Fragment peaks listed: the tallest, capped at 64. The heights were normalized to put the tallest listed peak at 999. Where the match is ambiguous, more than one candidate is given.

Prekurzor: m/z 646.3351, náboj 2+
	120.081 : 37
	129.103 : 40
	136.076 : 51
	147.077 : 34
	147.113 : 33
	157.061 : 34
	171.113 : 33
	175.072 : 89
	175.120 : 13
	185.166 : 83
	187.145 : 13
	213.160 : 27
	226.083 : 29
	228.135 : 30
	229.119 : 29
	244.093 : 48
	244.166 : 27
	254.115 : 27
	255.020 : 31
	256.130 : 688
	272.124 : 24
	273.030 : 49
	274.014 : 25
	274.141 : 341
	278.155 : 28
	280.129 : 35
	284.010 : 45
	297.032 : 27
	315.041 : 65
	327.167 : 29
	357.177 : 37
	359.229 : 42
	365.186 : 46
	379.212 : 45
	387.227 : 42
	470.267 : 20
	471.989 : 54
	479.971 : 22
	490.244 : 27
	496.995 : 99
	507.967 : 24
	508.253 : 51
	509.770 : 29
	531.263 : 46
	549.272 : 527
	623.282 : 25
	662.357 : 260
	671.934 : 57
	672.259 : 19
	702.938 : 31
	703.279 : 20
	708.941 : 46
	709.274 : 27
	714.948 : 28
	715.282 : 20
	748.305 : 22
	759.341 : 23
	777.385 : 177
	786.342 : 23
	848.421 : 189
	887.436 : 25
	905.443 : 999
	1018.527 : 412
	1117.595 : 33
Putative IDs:
1. SSVLGADLPSSMK | confident
Modifications: none; Theoretical neutral mass: 1290.6490 Da; Mass error: +5.2 ppm; Intensity explained: 79%; Backbone bonds with an ion: 10 of 12; Stretches of unproven order: P9-S10
Peak assignments:
ion	m/z
y(1)-H2O	129.10
a(2)	147.08
y(1)	147.11
b(2)-H2O	157.06
int. LG	171.11
b(2)	175.07
int. VL-CO	185.17
int. VL	213.16
int. DL	229.12
int. GAD	244.09
int. PSS-H2O	254.12
b(3)-H2O	256.13
int. PSS	272.12
b(3)	274.14
y(2)	278.16
int. LGAD	357.18
a(4)	359.23
y(3)	365.19
b(4)	387.23
y(10)++	509.77
y(5)-H2O	531.26
y(5)	549.27
y(6)	662.36
y(7)	777.39
y(8)	848.42
y(9)-H2O	887.44
y(9)	905.44
y(10)	1018.53
y(11)	1117.60

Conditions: Organism of origin: Homo sapiens. MS/MS fragmentation: HCD.